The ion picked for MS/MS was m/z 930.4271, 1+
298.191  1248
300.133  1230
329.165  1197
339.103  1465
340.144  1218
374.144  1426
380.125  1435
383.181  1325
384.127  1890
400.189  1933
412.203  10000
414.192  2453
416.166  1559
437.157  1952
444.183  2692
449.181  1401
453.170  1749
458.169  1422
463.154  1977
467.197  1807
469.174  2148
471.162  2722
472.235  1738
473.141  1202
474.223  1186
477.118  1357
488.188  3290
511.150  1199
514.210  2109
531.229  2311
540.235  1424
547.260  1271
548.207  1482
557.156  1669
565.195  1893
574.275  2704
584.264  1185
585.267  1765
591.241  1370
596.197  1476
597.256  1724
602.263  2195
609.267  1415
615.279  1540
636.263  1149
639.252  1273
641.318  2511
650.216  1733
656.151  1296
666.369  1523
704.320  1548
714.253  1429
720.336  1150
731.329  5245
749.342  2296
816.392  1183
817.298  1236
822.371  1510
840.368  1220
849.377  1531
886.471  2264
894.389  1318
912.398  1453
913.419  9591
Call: LSDGTGAFY (confidence 90%)
PTMs: none | Formula: C42H59N9O15 | Bond coverage: 5 of 8 | Protein's organism: Homo sapiens | Observed mass: 929.420 Da
Interpreted peaks:
298.191  1248 "?"
300.133  1230 "?"
329.165  1197 "?"
339.103  1465 "?"
340.144  1218 "?"
374.144  1426 "?"
380.125  1435 "?"
383.181  1325 "?"
384.127  1890 "?"
400.189  1933 "y3"
412.203  10000 "?"
414.192  2453 "?"
416.166  1559 "?"
437.157  1952 "?"
444.183  2692 "?"
449.181  1401 "?"
453.170  1749 "?"
458.169  1422 "?"
463.154  1977 "?"
467.197  1807 "?"
469.174  2148 "?"
471.162  2722 "?"
472.235  1738 "?"
473.141  1202 "?"
474.223  1186 "b5"
477.118  1357 "?"
488.188  3290 "?"
511.150  1199 "?"
514.210  2109 "?"
531.229  2311 "b6"
540.235  1424 "y5-H2O"
547.260  1271 "?"
548.207  1482 "?"
557.156  1669 "?"
565.195  1893 "?"
574.275  2704 "a7"
584.264  1185 "b7-H2O"
585.267  1765 "?"
591.241  1370 "?"
596.197  1476 "?"
597.256  1724 "y6-H2O"
602.263  2195 "b7"
609.267  1415 "?"
615.279  1540 "y6"
636.263  1149 "?"
639.252  1273 "?"
641.318  2511 "?"
650.216  1733 "?"
656.151  1296 "?"
666.369  1523 "?"
704.320  1548 "?"
714.253  1429 "?"
720.336  1150 "?"
731.329  5245 "b8-H2O"
749.342  2296 "b8"
816.392  1183 "?"
817.298  1236 "?"
822.371  1510 "?"
840.368  1220 "?"
849.377  1531 "?"
886.471  2264 "?"
894.389  1318 "?"
912.398  1453 "parent-H2O"
913.419  9591 "parent-NH3"

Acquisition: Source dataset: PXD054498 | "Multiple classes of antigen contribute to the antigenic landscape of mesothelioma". The biological source of the sample is Homo sapiens. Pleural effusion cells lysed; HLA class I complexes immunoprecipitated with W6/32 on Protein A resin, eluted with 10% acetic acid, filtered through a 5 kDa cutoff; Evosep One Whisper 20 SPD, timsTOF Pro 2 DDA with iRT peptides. Undigested sample; no protease applied. Run on Bruker Daltonics timsTOF series.